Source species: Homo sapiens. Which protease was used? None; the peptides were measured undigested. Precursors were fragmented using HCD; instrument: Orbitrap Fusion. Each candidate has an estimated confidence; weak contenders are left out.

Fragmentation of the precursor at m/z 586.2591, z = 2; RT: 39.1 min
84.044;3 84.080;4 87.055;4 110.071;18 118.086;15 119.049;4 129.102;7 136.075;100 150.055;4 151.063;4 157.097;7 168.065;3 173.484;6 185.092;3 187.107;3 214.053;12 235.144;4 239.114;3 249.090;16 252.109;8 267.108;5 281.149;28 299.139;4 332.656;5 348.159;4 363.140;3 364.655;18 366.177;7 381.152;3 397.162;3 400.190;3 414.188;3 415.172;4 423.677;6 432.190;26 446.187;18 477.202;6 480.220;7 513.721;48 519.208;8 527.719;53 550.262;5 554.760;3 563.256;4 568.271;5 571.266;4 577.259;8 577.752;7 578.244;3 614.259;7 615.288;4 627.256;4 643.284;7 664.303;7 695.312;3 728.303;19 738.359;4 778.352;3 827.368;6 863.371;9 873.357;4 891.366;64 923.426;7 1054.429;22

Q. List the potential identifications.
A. TM(ox)VEHNYYV (prob. 0.99)

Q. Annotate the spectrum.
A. y1 (118.086), y2 (281.149), y5 (695.312), y7 (923.426), b2 (249.090), b3 (348.159), b4 (477.202), b5 (614.259), b6 (728.303), b6^2 (364.655), b7 (891.366), b7^2 (446.187), b8 (1054.429), b8^2 (527.719), b2-CH4SO (185.092), b5-CH4SO (550.262), b6-CH4SO (664.303), b7-CH4SO (827.368), b7-H2O (873.357), b8-NH3^2 (519.208), a7 (863.371), int(EH-CO) (239.114), int(HN) (252.109), int(EH) (267.108), int(EHN-H2O) (363.140), int(VEH) (366.177), int(EHN) (381.152), int(HNY) (415.172), int(VEHN) (480.220), imm(E-H2O) (84.044), imm(N) (87.055), imm(H) (110.071), imm(Y) (136.075)

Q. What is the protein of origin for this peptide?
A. Discoidin, CUB and LCCL domain-containing protein 2 (DCBLD2, Q96PD2), residues 370 to 378.

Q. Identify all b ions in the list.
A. b2, b3, b4, b5, b6, b7 and b8.

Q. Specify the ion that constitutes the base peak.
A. That peak, m/z 136.075, is imm(Y): the immonium ion of tyrosine.